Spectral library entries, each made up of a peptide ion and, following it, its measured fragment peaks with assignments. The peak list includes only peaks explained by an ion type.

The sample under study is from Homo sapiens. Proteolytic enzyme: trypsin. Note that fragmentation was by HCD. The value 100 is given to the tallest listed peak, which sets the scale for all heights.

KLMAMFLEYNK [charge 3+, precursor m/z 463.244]
(120.0817; 100.0) F immonium
(129.1031; 33.4) y1-H2O
(130.0871; 8.4) y1-NH3
(136.0765; 12.6) Y immonium
(147.1136; 13.0) y1
(203.0862; 5.0) internal-MA
(242.1878; 5.5) b2
(244.1302; 14.5) y2-NH3
(261.1577; 33.8) y2
(278.1154; 7.2) internal-YN
(316.1714; 6.5) internal-LMA
(334.1270; 9.9) internal-MAM
(355.2180; 15.4) b3-H2O
(373.2291; 7.4) b3
(407.1995; 5.3) y3-NH3
(424.2214; 39.6) y3
(426.2575; 6.5) b4-H2O
(444.2662; 33.3) b4
(481.1960; 6.3) internal-MAMF
(535.2542; 39.4) y4-H2O
(547.3143; 7.5) a5
(553.2651; 41.0) y4
(557.2976; 5.1) b5-H2O
(575.3081; 41.6) b5
(666.3495; 30.5) y5
(694.3820; 5.9) a6
(722.3763; 32.9) b6
(813.4196; 7.0) y6
Assignment confidence: very strong, 99%

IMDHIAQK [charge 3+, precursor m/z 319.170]
(101.0711; 14.1) Q immonium
(104.0530; 42.5) M immonium
(110.0713; 94.2) H immonium
(129.1021; 100.0) y1-H2O
(130.0861; 44.9) y1-NH3
(147.1125; 42.8) y1
(200.1024; 10.6) internal-AQ
(217.1366; 11.6) a2
(223.1549; 25.9) internal-HI-CO
(225.0976; 14.0) internal-DH-CO
(251.1496; 22.6) internal-HI
(253.0925; 71.1) internal-DH
(257.1602; 13.2) y2-H2O
(258.1439; 24.6) y2-NH3
(275.1709; 10.6) y2
(298.6787; 39.3) y5++
(322.1864; 8.9) internal-HIA
(346.2078; 43.7) y3
(356.1920; 21.5) y6++
(366.1767; 30.9) internal-DHI
(384.1328; 77.8) internal-MDH
(421.7122; 21.7) y7++
(437.2134; 18.1) internal-DHIA
(459.2914; 29.9) y4
(469.2211; 12.4) a4
(497.2168; 20.6) b4
(596.3499; 15.7) y5
(711.3770; 18.3) y6
Assignment confidence: strong, 90%

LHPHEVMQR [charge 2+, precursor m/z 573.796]
(86.0970; 2.6) L/I immonium
(110.0717; 6.9) H immonium
(175.1188; 3.6) y1
(223.1553; 18.8) a2
(235.1188; 10.5) internal-HP
(251.1501; 80.1) b2
(400.1977; 7.9) y6++
(439.7196; 3.5) y7-H2O++
(448.7239; 42.4) y7++
(508.2478; 6.3) y8-H2O++
(517.2549; 6.7) y8++
(533.2861; 4.6) y4
(662.3294; 8.3) y5
(722.3325; 1.9) internal-PHEVMQ
(799.3869; 7.4) y6
(879.4138; 1.8) y7-NH3
(896.4401; 100.0) y7
Assignment confidence: very strong, 99%

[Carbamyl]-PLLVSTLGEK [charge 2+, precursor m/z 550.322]
(84.0449; 2.9) E-H2O immonium
(84.0817; 4.7) K-NH3 immonium
(86.0970; 51.3) L/I immonium
(113.0712; 22.8) a1
(129.1023; 10.8) y1-H2O
(141.0658; 75.2) b1
(147.1131; 6.6) y1
(226.1543; 29.7) a2
(254.1497; 100.0) b2
(333.1769; 13.1) y3
(339.2393; 5.6) a3
(367.2345; 28.3) b3
(446.2596; 6.5) y4
(547.3093; 8.8) y5
(634.3405; 38.3) y6
(733.4084; 62.2) y7
(846.4903; 44.0) y8
(959.5687; 7.7) y9
Assignment confidence: very strong, 99%